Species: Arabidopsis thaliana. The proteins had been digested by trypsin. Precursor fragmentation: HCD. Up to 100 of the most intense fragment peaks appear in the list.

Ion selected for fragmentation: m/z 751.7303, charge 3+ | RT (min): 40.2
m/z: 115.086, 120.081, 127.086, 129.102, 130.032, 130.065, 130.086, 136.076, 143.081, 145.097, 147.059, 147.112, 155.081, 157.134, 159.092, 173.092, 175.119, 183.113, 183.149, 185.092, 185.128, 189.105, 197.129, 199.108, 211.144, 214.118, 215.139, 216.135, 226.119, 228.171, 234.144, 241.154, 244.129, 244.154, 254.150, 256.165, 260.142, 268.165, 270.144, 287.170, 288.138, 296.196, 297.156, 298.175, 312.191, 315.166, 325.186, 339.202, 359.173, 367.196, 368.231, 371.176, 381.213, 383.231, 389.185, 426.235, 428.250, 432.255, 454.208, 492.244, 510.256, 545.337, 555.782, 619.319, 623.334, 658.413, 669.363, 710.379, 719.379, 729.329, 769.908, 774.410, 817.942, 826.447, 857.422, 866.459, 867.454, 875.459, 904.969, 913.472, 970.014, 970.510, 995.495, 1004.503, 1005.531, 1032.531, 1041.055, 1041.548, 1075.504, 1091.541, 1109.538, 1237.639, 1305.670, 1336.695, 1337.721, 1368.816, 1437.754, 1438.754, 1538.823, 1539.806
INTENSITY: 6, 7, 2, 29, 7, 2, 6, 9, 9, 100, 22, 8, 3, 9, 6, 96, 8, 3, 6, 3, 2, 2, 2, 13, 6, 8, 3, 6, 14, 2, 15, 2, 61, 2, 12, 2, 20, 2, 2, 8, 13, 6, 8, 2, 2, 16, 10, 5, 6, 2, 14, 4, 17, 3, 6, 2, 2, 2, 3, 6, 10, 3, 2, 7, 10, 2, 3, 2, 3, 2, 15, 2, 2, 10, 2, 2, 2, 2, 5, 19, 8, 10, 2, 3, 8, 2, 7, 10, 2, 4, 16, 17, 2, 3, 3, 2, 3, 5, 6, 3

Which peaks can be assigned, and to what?
y1 +K	147.112
y2 +S	234.144
y3 +F	381.213
y4 +E	510.256
y5 +L	623.334
y7 +DK	866.459
y8 +E	995.495
y9 +N	1109.538
y10 +K	1237.639
y10++	619.319
y11 +V	1336.695
y12 +T	1437.754
y12++	719.379
y13++ +T	769.908
y14++ +L	826.447
y15++ +C[Propionamide]	913.472
y16++ +L	970.014
y17++ +A	1005.531
y18++ +A	1041.055
b2 +TA	173.092
b3 +A	244.129
b4 +A	315.166
b5 +L	428.250
y1-H2O	129.102
y1-NH3	130.086
y4-H2O	492.244
y9-H2O	1091.541
y12-H2O++	710.379
y14-NH3++	817.942
y18-NH3++	1032.531
b2-H2O	155.081
b3-H2O	226.119
b4-H2O	297.156
a2	145.097
a3	216.135
a4	287.170
int AA-CO	115.086
int AA	143.081
int AL-CO	157.134
int AL	185.128
int LT-H2O	197.129
int AAA	214.118
int LT	215.139
int VK	228.171
int AAL	256.165
int LC[Propionamide]-CO	260.142
int LC[Propionamide]	288.138
int ALC[Propionamide]	359.173
int C[Propionamide]LT-H2O	371.176
int C[Propionamide]LT	389.185
F immonium	120.081
y16++ isotope	970.510
y18++ isotope	1041.548

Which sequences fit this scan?
* TAAALC[Propionamide]LTTVKNEDKLEFSK | very likely, 90%

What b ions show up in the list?
b2, b3, b4 and b5.

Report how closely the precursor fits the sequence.
The error is -1.4 ppm relative to the theoretical m/z of 751.7314.